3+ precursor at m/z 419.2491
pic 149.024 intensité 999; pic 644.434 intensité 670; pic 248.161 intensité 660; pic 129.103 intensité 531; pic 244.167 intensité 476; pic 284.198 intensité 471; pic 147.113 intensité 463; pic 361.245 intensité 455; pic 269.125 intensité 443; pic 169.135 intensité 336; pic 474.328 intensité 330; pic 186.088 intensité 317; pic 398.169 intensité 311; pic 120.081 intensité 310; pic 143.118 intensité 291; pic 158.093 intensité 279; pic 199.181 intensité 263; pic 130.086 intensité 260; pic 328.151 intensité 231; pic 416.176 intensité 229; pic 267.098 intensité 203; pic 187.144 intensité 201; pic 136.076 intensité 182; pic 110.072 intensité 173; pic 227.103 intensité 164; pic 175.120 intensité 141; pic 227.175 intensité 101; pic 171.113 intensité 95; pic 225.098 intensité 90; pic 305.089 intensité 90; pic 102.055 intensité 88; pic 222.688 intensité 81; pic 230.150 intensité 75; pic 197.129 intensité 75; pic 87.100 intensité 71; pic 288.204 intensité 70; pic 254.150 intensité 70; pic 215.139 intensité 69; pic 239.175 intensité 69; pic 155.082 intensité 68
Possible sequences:
  NATEPVGLILTK | 99%
Modifications: none; Mass error: +5.7 ppm; Intensity explained: 71%; Cleavages seen: 7 of 11; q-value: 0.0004; Protein match: UDP-N-acetylglucosamine diphosphorylase (SMACR_12608, A0A8S9A7S6); Residues: 293-304; Taxon: Sordaria macrospora; Residues the ladder does not order: N1-A2, T3-E4, P5-V6, G7-L8
Matched peaks: y6 at 644.434, y2 at 248.161, y1-H2O at 129.103, internal GLI at 284.198, y1 at 147.113, y3 at 361.245, b3-H2O at 269.125, internal PV-CO at 169.135, y4 at 474.328, b2 at 186.088, b4-H2O at 398.169, internal GL-CO at 143.118, a2 at 158.093, internal LI-CO at 199.181, y1-NH3 at 130.086, internal TEP at 328.151, b4 at 416.176, internal LT-CO at 187.144, internal EP at 227.103, internal LI at 227.175, internal GL at 171.113, imm(E) at 102.055, y2-H2O at 230.150, internal PV at 197.129, internal PVG at 254.150, internal LT at 215.139

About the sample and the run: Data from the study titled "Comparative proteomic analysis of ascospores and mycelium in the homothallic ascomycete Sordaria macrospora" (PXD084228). Sample organism: Sordaria macrospora. Mycelium (liquid SWG, 4 days) or ascospores (solid SWG, 9-12 days) ground in liquid nitrogen, lysed; 12% SDS-PAGE lanes cut into 6 slices, in-gel digestion, C18 STAGE tips; nanoLC C18 on Q Exactive HF, data-dependent top-10 HCD. The sample: genotype: wild type; medium: SWG medium. enzyme=trypsin. Data were collected with HCD fragmentation on Q Exactive HF.